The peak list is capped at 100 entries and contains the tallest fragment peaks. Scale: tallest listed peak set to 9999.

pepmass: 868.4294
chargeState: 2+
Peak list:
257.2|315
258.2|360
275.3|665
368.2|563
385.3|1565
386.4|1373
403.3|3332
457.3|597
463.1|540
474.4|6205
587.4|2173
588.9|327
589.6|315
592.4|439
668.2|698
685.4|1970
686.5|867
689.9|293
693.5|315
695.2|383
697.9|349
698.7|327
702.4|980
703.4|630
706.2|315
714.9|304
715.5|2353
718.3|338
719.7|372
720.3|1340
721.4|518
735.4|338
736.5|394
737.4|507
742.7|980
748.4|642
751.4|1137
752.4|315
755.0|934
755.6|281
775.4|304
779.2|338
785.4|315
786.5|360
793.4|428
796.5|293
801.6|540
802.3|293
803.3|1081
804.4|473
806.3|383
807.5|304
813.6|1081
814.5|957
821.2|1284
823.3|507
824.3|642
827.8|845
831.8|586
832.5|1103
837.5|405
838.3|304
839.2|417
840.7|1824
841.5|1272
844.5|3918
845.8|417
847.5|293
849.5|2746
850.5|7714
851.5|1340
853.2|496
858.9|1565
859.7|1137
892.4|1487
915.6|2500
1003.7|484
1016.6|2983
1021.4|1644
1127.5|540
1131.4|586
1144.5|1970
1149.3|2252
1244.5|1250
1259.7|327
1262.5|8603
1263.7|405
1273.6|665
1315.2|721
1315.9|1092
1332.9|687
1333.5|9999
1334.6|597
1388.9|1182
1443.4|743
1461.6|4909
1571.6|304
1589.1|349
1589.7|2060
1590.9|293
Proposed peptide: AYIDEQTAEQIAQQK
Probability: 99%
Could also be: nothing close
Modifications: none | Monoisotopic mass: 1734.8424 Da | Precursor error: +1.0 ppm | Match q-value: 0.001 | Precursor neutral mass: 1734.844 Da | Order taken from the database: A1-Y2
Fragment annotation: {"y2-H2O": 257.2, "y2-NH3": 258.2, "y2": 275.3, "y3-H2O": 385.3, "y3": 403.3, "y4-NH3": 457.3, "b4": 463.1, "y4": 474.4, "y5": 587.4, "b5": 592.4, "b6-H2O": 702.4, "y6": 715.5, "b6": 720.3, "b6 isotope": 721.4, "y13 2+": 751.4, "b7-H2O": 803.3, "b7": 821.2, "y7": 844.5, "b8": 892.4, "y8": 915.6, "y9": 1016.6, "b9": 1021.4, "y10-NH3": 1127.5, "b10-H2O": 1131.4, "y10": 1144.5, "b10": 1149.3, "b11-H2O": 1244.5, "b11": 1262.5, "b11 isotope": 1263.7, "y11": 1273.6, "b12": 1333.5, "b12 isotope": 1334.6, "y12": 1388.9, "b13": 1461.6, "b14-H2O": 1571.6, "b14": 1589.7, "b14 isotope": 1590.9}

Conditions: Species of origin: Bacteroides thetaiotaomicron. Bacteroides thetaiotaomicron strain 3731 was grown on seaweed-derived carrageenan or galactose as the sole carbon source, in triplicate. Soluble, secreted and membrane proteomes were enriched and analysed by LC-MS/MS to find proteins used in seaweed polysaccharide degradation. The sample: strain: 3731. Cleaved with trypsin. The mass spectrometer used for acquisition was LTQ Orbitrap Classic. Fragment tolerance: 0.5 m/z.